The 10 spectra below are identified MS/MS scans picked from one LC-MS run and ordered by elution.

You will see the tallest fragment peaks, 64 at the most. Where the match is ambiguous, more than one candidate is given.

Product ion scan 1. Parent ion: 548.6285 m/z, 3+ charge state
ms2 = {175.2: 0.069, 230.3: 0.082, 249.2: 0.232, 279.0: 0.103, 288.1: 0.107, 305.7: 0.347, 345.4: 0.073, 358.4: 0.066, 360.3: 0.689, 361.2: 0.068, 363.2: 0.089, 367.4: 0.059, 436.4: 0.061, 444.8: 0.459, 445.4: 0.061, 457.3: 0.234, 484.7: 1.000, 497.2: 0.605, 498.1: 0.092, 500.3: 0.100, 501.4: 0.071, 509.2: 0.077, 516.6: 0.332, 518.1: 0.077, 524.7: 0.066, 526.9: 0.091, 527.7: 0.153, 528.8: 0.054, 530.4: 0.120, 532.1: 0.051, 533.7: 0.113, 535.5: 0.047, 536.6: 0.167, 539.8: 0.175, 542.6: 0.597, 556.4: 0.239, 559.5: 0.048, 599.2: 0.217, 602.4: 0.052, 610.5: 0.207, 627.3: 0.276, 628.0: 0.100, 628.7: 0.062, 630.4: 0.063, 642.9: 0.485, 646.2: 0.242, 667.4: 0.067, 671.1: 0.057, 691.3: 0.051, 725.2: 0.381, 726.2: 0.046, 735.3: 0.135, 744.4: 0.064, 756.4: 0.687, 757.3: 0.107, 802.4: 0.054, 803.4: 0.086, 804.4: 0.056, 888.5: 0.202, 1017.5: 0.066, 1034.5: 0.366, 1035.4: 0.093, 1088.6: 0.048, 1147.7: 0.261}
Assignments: {"y(1)": 175.2, "y(4)++": 249.2, "y(5)++": 305.7, "b(1)": 358.4, "y(3)": 360.3, "y(3) isotope": 361.2, "y(6)++": 363.2, "y(7)++": 444.8, "b(2)": 457.3, "y(4)": 497.2, "y(4) isotope": 498.1, "y(8)-H2O++": 500.3, "prec-H2O+++": 542.6, "b(3)": 556.4, "y(5) or b(4)-NH3": 610.5, "b(4)": 627.3, "b(9)++": 642.9, "y(6)": 725.2, "y(6) isotope": 726.2, "b(11)++": 735.3, "b(5)": 756.4, "b(5) isotope": 757.3, "y(7)": 888.5, "y(8)": 1017.5, "b(7)": 1034.5, "b(7) isotope": 1035.4, "y(9)": 1088.6, "b(8)": 1147.7}
Leading candidate: (+229.16)-QVVAEYDLHGQR
Estimated confidence: near certain
Modified residues: a TMT 6/10/11-plex tag on the N-terminus | Elemental formula: C69[13C]4H115N20[15N]O22 | Precursor error: +0.4 ppm | Explained intensity: 62% | Cleavages seen: 10 of 11 | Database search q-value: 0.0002 | From protein: Vegetative incompatibility protein HET-E-1 (PAPYR_5770, A0ABQ8UKT9)

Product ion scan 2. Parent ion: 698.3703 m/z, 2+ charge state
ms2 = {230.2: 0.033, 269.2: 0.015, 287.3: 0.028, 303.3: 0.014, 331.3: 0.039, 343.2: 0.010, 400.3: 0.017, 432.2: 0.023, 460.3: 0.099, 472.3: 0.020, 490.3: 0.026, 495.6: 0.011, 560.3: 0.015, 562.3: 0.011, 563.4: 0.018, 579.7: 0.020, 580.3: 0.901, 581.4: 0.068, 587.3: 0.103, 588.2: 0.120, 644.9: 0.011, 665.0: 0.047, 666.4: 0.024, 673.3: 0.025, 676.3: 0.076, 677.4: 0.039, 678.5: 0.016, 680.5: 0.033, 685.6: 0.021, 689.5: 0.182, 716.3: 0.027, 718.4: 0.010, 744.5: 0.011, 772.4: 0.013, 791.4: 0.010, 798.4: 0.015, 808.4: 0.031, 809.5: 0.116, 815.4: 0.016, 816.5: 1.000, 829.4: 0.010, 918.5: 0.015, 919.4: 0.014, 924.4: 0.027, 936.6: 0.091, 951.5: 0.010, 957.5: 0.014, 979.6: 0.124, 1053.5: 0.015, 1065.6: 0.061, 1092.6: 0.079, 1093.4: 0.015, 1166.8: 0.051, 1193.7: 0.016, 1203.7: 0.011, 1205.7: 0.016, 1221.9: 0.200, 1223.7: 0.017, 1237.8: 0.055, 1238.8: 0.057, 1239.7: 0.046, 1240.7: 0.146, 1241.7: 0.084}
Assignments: {"y(2)-NH3": 287.3, "b(1)": 331.3, "a(2)": 432.2, "b(2)": 460.3, "y(4)": 580.3, "y(4) isotope": 581.4, "b(3)": 588.2, "prec-H2O++": 689.5, "y(6)": 808.4, "b(5)": 816.5, "y(7)": 936.6, "b(6)": 979.6, "y(8)": 1065.6, "b(7)": 1092.6, "b(8)": 1221.9}
Leading candidate: (+229.16)-TEQIDYLER
Estimated confidence: near certain
Modified residues: a TMT 6/10/11-plex tag on the N-terminus | Elemental formula: C58[13C]4H99N14[15N]O21 | Precursor error: +1.1 ppm | Explained intensity: 68% | Cleavages seen: 7 of 8 | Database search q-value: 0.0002 | From protein: E3 ubiquitin-protein ligase (PAPYR_3188, A0ABQ8UN07)

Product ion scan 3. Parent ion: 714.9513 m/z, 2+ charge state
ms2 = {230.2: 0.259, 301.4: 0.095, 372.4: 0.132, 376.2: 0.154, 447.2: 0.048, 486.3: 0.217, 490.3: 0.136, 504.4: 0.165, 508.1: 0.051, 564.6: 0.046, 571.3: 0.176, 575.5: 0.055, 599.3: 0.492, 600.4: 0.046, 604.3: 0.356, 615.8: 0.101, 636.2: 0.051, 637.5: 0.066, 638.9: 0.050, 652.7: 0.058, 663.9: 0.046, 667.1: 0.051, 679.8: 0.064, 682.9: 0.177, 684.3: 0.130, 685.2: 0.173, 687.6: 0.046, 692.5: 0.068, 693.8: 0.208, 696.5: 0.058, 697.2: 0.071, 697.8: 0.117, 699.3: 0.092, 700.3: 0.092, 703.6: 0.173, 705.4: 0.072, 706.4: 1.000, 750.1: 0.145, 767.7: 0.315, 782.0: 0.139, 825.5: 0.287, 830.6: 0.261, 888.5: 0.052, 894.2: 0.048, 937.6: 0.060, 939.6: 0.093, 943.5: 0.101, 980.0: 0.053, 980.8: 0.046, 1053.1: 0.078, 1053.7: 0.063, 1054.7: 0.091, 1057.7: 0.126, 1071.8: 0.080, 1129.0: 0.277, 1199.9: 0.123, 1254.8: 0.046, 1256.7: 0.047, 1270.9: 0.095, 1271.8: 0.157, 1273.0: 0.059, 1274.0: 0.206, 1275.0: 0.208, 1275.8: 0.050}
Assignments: {"b(1)": 301.4, "b(2)": 372.4, "y(1)": 376.2, "b(3)": 486.3, "y(2)": 490.3, "b(4)": 599.3, "b(4) isotope": 600.4, "y(3)": 604.3, "prec-H2O++": 706.4, "b(6)": 825.5, "y(5)": 830.6, "b(7)": 939.6, "y(6)": 943.5, "b(8)": 1053.7, "y(7)": 1057.7}
Leading candidate: (+229.16)-AANLLINNK(+229.16)
Estimated confidence: near certain
Modified residues: a TMT 6/10/11-plex tag on the N-terminus and a TMT 6/10/11-plex tag on K9 | Elemental formula: C58[13C]8H115N15[15N]2O17 | Precursor error: +1.0 ppm | Explained intensity: 41% | Cleavages seen: 7 of 8 | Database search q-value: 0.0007 | From protein: Cyclin-dependent kinase C-2 (PAPYR_6064, A0ABQ8UG52)

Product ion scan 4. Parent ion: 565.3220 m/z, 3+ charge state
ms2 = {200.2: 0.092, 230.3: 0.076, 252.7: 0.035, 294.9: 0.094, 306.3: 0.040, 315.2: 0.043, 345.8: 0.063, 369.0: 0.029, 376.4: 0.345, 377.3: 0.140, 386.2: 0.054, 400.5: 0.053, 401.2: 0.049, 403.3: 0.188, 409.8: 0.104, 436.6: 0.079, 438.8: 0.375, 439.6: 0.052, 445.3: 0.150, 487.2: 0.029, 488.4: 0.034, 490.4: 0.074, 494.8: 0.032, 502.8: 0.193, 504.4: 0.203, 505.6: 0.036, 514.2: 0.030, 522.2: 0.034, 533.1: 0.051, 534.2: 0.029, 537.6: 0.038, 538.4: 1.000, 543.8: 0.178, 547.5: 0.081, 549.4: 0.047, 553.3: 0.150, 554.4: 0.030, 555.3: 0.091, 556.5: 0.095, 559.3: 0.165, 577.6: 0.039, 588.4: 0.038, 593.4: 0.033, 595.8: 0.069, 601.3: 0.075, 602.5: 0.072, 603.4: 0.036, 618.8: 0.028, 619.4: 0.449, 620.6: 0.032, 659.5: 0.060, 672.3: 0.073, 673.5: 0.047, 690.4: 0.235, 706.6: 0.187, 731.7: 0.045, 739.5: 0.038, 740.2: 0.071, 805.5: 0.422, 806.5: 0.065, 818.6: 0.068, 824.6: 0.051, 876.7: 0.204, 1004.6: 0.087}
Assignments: {"y(4)++": 345.8, "y(1)": 376.4, "b(5)++": 403.3, "y(5)++": 409.8, "b(6)++": 438.8, "y(6)++": 445.3, "b(7)++": 502.8, "y(2)": 504.4, "y(2) isotope": 505.6, "b(8)++": 538.4, "prec-H2O+++": 559.3, "b(3)": 593.4, "y(3)": 619.4, "y(3) isotope": 620.6, "y(4)": 690.4, "b(5)": 805.5, "b(5) isotope": 806.5, "y(5)": 818.6, "b(6)": 876.7, "b(7)": 1004.6}
Leading candidate: (+229.16)-YEALVAQADQK(+229.16)
Estimated confidence: near certain
Modified residues: a TMT 6/10/11-plex tag on the N-terminus and a TMT 6/10/11-plex tag on K11 | Elemental formula: C70[13C]8H126N16[15N]2O23 | Precursor error: -0.6 ppm | Explained intensity: 61% | Cleavages seen: 7 of 10 | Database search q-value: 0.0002 | From protein: Uncharacterized protein (PAPYR_629, A0ABQ8UZ27)

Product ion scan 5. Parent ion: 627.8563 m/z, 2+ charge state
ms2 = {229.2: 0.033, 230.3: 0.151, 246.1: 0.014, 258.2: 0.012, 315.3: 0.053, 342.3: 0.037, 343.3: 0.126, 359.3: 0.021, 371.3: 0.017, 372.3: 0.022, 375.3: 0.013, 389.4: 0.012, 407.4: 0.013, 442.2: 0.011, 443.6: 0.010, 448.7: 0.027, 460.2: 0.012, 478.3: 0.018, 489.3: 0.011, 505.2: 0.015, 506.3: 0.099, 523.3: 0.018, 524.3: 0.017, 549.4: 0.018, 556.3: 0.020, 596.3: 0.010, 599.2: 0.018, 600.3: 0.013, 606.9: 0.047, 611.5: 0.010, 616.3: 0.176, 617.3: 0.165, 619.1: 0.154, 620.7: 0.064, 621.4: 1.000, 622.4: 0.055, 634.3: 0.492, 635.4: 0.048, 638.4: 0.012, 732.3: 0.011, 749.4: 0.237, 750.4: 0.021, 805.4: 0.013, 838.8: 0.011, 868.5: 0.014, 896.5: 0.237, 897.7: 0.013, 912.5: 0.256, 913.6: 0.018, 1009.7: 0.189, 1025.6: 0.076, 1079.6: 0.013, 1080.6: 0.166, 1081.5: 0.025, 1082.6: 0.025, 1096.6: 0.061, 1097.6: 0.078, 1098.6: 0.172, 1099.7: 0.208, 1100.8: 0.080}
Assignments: {"y(2)-NH3": 229.2, "a(1)": 315.3, "y(3)-NH3": 342.3, "b(1)": 343.3, "y(3)": 359.3, "b(2) or y(4)": 506.3, "prec-H2O++": 619.1, "b(3)": 621.4, "b(3) isotope": 622.4, "y(5)": 634.3, "y(5) isotope": 635.4, "y(6) or b(4)": 749.4, "b(5)": 896.5, "y(7)": 912.5, "y(7) isotope": 913.6, "b(6)": 1009.7, "b(7)": 1080.6, "b(7) isotope": 1081.5}
Leading candidate: (+229.16)-LYDQFLAR
Estimated confidence: near certain
Modified residues: a TMT 6/10/11-plex tag on the N-terminus | Elemental formula: C56[13C]4H92N13[15N]O15 | Precursor error: +0.7 ppm | Explained intensity: 65% | Cleavages seen: 5 of 7 | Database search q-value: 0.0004 | From protein: Flavo-diiron protein FprA1 (PAPYR_9608, A0ABQ8UF57)

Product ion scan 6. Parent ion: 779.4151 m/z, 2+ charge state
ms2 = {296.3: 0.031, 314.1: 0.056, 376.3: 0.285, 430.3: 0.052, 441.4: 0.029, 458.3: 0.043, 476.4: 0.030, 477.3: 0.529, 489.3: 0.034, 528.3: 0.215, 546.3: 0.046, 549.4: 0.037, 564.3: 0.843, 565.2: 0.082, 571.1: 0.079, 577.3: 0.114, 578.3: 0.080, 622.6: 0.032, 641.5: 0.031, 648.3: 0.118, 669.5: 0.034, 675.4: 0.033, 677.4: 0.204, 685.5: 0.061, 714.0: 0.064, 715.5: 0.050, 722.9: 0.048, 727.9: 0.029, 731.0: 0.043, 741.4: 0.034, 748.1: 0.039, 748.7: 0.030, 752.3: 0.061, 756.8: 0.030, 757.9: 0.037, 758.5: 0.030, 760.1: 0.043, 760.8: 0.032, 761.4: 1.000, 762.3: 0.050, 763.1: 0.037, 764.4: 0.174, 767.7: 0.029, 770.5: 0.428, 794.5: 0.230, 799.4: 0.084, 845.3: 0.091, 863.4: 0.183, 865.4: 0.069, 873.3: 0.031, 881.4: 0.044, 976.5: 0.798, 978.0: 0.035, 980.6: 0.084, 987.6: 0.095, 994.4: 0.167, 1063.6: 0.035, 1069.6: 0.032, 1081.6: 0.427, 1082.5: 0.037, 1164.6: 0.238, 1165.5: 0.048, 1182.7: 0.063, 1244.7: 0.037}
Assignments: {"b(3)-H2O": 296.3, "b(3)": 314.1, "y(1)": 376.3, "y(2)": 477.3, "y(3)-H2O": 546.3, "y(3)": 564.3, "y(3) isotope": 565.2, "b(5)": 578.3, "b(6)-H2O": 675.4, "y(4)": 677.4, "y(11)++": 722.9, "y(5)": 764.4, "prec-H2O++": 770.5, "b(7)": 794.5, "b(8)-H2O": 863.4, "y(6)": 865.4, "b(8)": 881.4, "b(9)-H2O": 976.5, "y(7)": 980.6, "b(9)": 994.4, "y(8)": 1081.6, "y(8) isotope": 1082.5, "b(11)-H2O": 1164.6, "b(11)-H2O isotope": 1165.5, "b(11)": 1182.7, "y(9)": 1244.7}
Leading candidate: (+42.01)-ASLYTDTSISTK(+229.16)
Estimated confidence: near certain
Modified residues: acetylation on the N-terminus and a TMT 6/10/11-plex tag on K12 | Elemental formula: C65[13C]4H113N14[15N]O25 | Precursor error: +1.3 ppm | Explained intensity: 64% | Cleavages seen: 10 of 11 | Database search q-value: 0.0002 | From protein: Nuclear cap-binding protein subunit 2 (PAPYR_4334, A0ABQ8UMT3)

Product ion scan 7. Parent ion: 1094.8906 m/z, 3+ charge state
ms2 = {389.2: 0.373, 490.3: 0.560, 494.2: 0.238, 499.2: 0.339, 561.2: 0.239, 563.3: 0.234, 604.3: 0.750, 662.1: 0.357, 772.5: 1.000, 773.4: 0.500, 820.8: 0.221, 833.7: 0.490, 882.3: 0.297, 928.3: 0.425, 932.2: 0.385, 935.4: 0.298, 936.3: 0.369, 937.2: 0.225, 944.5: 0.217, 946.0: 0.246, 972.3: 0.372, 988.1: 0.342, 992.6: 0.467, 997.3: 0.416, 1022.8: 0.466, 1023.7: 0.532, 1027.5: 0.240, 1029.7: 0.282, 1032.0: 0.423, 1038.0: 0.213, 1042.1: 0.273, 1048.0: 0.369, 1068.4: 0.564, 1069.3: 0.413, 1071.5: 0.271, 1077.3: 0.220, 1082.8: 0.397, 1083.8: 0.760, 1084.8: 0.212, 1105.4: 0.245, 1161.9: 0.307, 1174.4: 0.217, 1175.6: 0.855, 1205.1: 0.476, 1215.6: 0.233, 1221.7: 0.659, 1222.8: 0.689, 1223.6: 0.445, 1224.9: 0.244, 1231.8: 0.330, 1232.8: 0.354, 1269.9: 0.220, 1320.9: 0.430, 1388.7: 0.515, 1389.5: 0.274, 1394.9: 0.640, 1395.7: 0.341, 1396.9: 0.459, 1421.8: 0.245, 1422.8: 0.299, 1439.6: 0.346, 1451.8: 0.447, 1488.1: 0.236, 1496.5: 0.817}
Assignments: {"y(3)": 389.2, "y(4)": 490.3, "y(5)": 561.2, "b(3)": 604.3, "b(5)": 772.5, "b(5) isotope": 773.4, "b(15)++": 882.3, "y(9)": 935.4, "b(18)-H2O++": 1022.8, "b(18)++": 1032.0, "b(21)++": 1174.4, "y(12)": 1221.7, "b(10)": 1231.8, "y(13)": 1320.9, "b(11)": 1394.9, "b(11) isotope": 1395.7, "y(28)++": 1396.9, "y(14)": 1421.8, "b(12)": 1451.8}
Leading candidate: (+229.16)-C(+57.02)TLPAPGAAYYGPVDVTVTNADGTTATLTR
Estimated confidence: near certain
Modified residues: a TMT 6/10/11-plex tag on the N-terminus and carbamidomethylation on C1 | Elemental formula: C140[13C]4H229N36[15N]O48S | Precursor error: +1.8 ppm | Explained intensity: 34% | Cleavages seen: 14 of 29 | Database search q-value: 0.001 | From protein: IPT/TIG domain protein (PAPYR_8378, A0ABQ8UD88)

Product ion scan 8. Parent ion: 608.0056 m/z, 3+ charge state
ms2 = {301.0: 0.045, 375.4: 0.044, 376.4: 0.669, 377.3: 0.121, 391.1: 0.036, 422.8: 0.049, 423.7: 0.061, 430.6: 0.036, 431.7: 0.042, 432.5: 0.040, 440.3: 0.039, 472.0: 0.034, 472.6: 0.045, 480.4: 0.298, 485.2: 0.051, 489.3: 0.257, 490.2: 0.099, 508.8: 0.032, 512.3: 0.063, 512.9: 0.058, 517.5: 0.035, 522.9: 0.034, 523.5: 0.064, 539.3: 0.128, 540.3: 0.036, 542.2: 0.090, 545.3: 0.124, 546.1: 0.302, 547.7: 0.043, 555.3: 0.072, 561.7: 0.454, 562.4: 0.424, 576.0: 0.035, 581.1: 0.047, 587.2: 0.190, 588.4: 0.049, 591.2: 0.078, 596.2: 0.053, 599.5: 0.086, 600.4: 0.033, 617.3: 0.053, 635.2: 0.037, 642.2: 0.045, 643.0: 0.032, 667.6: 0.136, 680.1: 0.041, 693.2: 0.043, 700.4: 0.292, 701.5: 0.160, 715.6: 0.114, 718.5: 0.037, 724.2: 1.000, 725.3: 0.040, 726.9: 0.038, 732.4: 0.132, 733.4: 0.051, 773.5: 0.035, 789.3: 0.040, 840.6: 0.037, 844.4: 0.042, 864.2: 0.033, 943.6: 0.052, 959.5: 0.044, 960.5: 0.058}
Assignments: {"y(1)": 376.4, "y(1) isotope": 377.3, "y(2)": 489.3, "y(2) isotope": 490.2, "b(3)": 545.3, "b(8)++": 546.1, "y(3)-H2O": 599.5, "y(3)": 617.3, "b(4)": 642.2, "b(10)++": 667.6, "b(11)++": 724.2, "y(4)": 732.4, "y(4) isotope": 733.4, "b(5)": 773.5, "b(6)": 844.4, "b(7)": 943.6}
Leading candidate: (+229.16)-APFPMAVM(+15.99)DQLK(+229.16)
Estimated confidence: very likely
Could also be: (+229.16)-APFPM(+15.99)AVMDQLK(+229.16) [long shot]
Modified residues: a TMT 6/10/11-plex tag on the N-terminus, oxidation on M8 and a TMT 6/10/11-plex tag on K12 | Elemental formula: C77[13C]8H138N16[15N]2O21S2 | Precursor error: +0.8 ppm | Explained intensity: 45% | Cleavages seen: 9 of 11 | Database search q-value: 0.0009 | From protein: Pyruvate, phosphate dikinase (PPDK, A0SNX6)

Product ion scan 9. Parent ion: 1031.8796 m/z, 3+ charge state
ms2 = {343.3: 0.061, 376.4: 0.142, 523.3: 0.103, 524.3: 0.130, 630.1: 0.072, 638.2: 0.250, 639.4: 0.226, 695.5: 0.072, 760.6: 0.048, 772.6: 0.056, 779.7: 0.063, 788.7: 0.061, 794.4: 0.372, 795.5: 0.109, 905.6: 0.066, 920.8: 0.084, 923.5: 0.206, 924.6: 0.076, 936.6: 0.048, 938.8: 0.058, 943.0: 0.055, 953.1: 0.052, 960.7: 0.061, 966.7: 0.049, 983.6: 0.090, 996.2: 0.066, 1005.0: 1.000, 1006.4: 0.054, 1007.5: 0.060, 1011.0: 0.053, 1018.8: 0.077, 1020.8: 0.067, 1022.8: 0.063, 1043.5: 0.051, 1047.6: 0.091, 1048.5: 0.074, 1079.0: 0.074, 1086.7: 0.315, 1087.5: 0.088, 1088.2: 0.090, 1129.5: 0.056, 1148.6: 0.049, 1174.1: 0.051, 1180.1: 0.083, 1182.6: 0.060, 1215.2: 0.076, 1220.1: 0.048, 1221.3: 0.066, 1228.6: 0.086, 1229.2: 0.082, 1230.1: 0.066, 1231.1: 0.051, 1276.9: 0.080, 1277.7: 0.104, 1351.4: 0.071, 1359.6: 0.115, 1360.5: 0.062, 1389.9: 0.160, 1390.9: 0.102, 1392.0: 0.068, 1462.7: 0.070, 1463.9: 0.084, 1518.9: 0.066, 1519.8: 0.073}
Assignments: {"b(1)": 343.3, "y(1)": 376.4, "y(2)": 523.3, "b(8)++": 524.3, "y(3)": 638.2, "b(11)++": 695.5, "b(6)": 772.6, "y(11)++": 788.7, "y(5)": 794.4, "y(5) isotope": 795.5, "y(6)-H2O": 905.6, "y(6)": 923.5, "y(6) isotope": 924.6, "b(16)++": 1005.0, "b(8)": 1047.6, "b(8) isotope": 1048.5, "y(7)": 1086.7, "y(7) isotope": 1087.5, "y(16)++": 1088.2, "b(9)": 1148.6, "b(20)++": 1228.6, "b(10)": 1276.9, "b(22)++": 1359.6, "b(11)": 1389.9, "b(11) isotope": 1390.9, "y(10)": 1462.7, "b(12)": 1518.9, "b(12) isotope": 1519.8}
Leading candidate: (+229.16)-IALSSAFQTQIELDNFYEGVDFK(+229.16)
Estimated confidence: near certain
Modified residues: a TMT 6/10/11-plex tag on the N-terminus and a TMT 6/10/11-plex tag on K23 | Elemental formula: C137[13C]8H219N29[15N]2O43 | Precursor error: +1.9 ppm | Explained intensity: 62% | Cleavages seen: 15 of 22 | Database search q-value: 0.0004 | From protein: Luminal-binding protein 4 (PAPYR_3039, A0ABQ8UTB7)

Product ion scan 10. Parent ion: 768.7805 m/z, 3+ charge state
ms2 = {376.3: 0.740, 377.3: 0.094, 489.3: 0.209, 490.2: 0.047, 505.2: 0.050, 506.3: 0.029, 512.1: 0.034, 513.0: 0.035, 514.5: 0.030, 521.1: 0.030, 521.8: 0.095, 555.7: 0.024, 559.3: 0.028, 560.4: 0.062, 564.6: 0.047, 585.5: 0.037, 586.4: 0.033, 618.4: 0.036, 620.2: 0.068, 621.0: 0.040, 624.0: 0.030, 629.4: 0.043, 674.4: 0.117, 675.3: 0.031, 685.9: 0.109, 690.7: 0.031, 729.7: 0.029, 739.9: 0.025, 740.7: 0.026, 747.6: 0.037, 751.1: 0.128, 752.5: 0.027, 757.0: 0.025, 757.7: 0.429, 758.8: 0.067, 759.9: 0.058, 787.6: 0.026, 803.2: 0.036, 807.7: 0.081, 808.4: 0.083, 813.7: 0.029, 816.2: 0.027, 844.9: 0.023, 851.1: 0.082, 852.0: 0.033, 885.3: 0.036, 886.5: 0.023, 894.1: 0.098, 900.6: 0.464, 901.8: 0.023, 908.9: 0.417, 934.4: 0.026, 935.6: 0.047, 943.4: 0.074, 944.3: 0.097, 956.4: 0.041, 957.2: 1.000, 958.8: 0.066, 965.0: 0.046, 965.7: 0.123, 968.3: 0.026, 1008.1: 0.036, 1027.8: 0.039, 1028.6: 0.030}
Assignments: {"y(1)": 376.3, "y(1) isotope": 377.3, "y(2)": 489.3, "y(2) isotope": 490.2, "y(3)": 560.4, "y(4)": 674.4, "y(4) isotope": 675.3, "b(12)++": 685.9, "y(5)": 787.6, "y(13)-H2O++": 808.4, "b(16)++": 908.9}
Leading candidate: (+229.16)-SPVSATLAATEIM(+15.99)LNAIK(+229.16)
Estimated confidence: near certain
Modified residues: a TMT 6/10/11-plex tag on the N-terminus, oxidation on M13 and a TMT 6/10/11-plex tag on K18 | Elemental formula: C96[13C]8H180N22[15N]2O31S | Precursor error: +0.9 ppm | Explained intensity: 32% | Cleavages seen: 6 of 17 | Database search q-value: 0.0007 | From protein: deoxyribose-phosphate aldolase (PAPYR_5681, A0ABQ8ULX1)

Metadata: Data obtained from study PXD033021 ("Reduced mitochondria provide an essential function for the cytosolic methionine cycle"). Sample species: Paratrimastix pyriformis. Sample conditions: material: cells; tmt channels: differential centrifugation subcellular fractions (LOPIT). Proteolytic enzyme: trypsin. MS/MS on Orbitrap Fusion, fragmentation by CID. Fragment masses are of low resolution, good to about 0.5 m/z.